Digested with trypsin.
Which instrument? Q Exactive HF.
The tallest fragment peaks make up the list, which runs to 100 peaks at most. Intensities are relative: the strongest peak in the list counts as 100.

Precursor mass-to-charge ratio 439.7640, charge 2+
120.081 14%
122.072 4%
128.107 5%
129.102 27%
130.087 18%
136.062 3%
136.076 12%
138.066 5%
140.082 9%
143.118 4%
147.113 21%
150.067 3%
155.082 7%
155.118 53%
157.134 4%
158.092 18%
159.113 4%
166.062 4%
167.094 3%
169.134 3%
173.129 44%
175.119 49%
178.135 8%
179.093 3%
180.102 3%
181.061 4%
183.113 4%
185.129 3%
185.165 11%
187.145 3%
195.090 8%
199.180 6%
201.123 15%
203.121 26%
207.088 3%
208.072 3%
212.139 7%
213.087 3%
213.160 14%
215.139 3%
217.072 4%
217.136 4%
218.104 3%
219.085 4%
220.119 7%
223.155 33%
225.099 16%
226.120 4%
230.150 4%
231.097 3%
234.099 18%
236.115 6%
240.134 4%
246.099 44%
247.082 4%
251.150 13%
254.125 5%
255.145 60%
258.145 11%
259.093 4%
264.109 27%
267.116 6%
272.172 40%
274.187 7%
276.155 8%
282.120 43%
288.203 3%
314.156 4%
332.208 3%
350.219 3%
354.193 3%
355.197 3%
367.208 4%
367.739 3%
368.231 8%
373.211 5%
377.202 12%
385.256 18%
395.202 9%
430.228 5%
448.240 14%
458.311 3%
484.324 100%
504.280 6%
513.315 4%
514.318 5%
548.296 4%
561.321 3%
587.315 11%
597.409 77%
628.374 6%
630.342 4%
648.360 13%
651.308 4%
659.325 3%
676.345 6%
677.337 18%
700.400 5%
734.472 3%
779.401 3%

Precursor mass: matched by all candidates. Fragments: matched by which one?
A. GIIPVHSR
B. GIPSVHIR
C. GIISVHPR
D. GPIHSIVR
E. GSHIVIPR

Candidate E.

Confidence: 0.99
Annotated peaks: 158.092 -> y1-NH3, 175.119 -> y1, 254.125 -> a3, 255.145 -> y2-NH3, 264.109 -> b3-H2O, 272.172 -> y2, 282.120 -> b3, 350.219 -> internal HIV, 367.208 -> a4, 367.739 -> y6²⁺, 368.231 -> y3-NH3, 385.256 -> y3, 395.202 -> b4, 484.324 -> y4, 597.409 -> y5, 734.472 -> y6
Further peaks fit a co-eluting peptide: VMSIATEK/2 at m/z 439.74, with 147.113 -> y1, 276.155 -> y2, 377.202 -> y3, 448.240 -> y4, 561.321 -> y5, 648.360 -> y6, 779.401 -> y7